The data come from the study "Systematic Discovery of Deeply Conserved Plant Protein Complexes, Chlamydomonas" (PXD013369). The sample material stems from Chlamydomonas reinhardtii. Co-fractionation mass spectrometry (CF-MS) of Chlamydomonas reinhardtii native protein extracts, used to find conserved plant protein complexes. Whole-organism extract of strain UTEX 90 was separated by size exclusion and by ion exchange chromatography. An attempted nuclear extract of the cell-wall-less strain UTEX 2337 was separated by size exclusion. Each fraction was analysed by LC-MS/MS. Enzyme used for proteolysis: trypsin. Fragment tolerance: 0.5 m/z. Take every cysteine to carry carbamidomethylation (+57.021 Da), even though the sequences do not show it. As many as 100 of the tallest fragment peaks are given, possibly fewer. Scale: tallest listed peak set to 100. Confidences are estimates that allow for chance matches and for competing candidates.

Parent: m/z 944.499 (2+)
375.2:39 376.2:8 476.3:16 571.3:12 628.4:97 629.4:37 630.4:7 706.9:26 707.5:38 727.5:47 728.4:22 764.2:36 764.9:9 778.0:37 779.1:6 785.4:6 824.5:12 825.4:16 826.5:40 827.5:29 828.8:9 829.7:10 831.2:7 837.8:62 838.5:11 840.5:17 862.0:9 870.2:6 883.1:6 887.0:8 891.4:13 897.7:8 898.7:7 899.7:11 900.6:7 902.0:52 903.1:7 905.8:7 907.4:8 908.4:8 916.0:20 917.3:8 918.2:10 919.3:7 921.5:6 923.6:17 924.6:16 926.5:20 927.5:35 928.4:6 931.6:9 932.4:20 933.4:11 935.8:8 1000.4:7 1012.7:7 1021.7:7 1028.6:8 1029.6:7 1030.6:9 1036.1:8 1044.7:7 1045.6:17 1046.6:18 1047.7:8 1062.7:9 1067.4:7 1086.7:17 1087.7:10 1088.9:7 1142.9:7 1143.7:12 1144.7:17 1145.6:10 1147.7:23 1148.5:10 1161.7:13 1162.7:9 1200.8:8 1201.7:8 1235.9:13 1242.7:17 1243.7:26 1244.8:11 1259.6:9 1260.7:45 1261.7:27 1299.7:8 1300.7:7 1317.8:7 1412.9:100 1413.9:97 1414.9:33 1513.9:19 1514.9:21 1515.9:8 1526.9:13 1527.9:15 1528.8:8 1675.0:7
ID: TIFNPDNFIVVGPVPMK [0.99]
Modifications: none
Molecular formula: C89H138N20O23S
Calculated mass: 1886.9964 Da
Explained intensity: 58%
Bonds covered: 10 of 16
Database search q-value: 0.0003
Order taken from the database: T1-I2, P5-D6, F8-I9, P13-V14, P15-K17
Annotation: 375.2 -> y3 | 376.2 -> y3+i | 476.3 -> b4 | 571.3 -> y5 | 628.4 -> y6 | 629.4 -> y6+i | 706.9 -> y13^2 | 727.5 -> y7 | 728.4 -> y7+i | 764.2 -> y14^2 | 785.4 -> b7-17 | 826.5 -> y8 | 837.8 -> y15^2 | 921.5 -> a8 | 931.6 -> b8-18 | 932.4 -> b8-17 | 933.4 -> b8-17+i | 1044.7 -> b9-18 | 1045.6 -> b9-17 | 1062.7 -> b9 | 1086.7 -> y10 | 1087.7 -> y10+i | 1143.7 -> b10-18 | 1144.7 -> b10-17 | 1145.6 -> b10-17+i | 1161.7 -> b10 | 1162.7 -> b10+i | 1200.8 -> y11 | 1242.7 -> b11-18 | 1243.7 -> b11-17 | 1244.8 -> b11-17+i | 1260.7 -> b11 | 1261.7 -> b11+i | 1299.7 -> b12-18 | 1317.8 -> b12 | 1412.9 -> y13 | 1413.9 -> y13+i | 1513.9 -> b14 | 1514.9 -> b14+i | 1526.9 -> y14 | 1527.9 -> y14+i